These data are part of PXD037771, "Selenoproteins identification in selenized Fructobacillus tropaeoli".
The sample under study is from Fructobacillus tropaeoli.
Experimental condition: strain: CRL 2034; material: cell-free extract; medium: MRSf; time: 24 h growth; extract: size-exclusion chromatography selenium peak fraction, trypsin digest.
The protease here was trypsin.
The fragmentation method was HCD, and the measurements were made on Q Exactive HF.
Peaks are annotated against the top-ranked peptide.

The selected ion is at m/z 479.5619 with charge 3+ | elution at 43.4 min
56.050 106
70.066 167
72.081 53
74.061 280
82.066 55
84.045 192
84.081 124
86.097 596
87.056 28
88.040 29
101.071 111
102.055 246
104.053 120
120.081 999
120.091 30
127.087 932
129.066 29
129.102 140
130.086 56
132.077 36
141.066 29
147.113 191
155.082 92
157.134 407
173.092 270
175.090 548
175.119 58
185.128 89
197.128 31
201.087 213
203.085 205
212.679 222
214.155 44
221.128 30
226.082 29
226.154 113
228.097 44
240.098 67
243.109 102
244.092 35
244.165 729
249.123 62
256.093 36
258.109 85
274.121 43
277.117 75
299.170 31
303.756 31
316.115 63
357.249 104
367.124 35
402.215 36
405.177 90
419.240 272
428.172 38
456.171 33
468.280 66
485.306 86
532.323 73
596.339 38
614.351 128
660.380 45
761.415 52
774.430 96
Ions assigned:
* 147.113 = y1
* 74.061 = y1^2
* 244.165 = y2
* 357.249 = y3
* 485.306 = y4
* 614.351 = y5
* 761.415 = y6
* 203.085 = b2
* 274.121 = b3
* 129.102 = y1-H2O
* 130.086 = y1-NH3
* 226.154 = y2-H2O
* 468.280 = y4-NH3
* 596.339 = y5-H2O
* 175.090 = a2
* 173.092 = internal AE-CO
* 201.087 = internal AE
* 221.128 = internal TF-CO
* 240.098 = internal EQ-H2O
* 249.123 = internal TF
* 258.109 = internal EQ
* 277.117 = internal FE
* 316.115 = internal AED
* 405.177 = internal FEQ
* 70.066 = Imm-P
* 84.045 = Imm-E-H2O
* 84.081 = Imm-K-NH3
* 86.097 = Imm-L/I
* 88.040 = Imm-D
* 101.071 = Imm-Q
* 102.055 = Imm-E
* 104.053 = Imm-M
* 120.081 = Imm-F
Top candidate: AMAEDGTFEQLPK
Confidence: 99%
Alternatives: none found
Elemental formula: C62H97N15O22S
Calculated mass: 1435.6653 Da
Matched intensity: 67%
Protein match: Small ribosomal subunit protein uS2 (rpsB, A0A3F3H1K1)
Protein positions: 119-131
Stretches of unproven order: A1-M2, E4-T7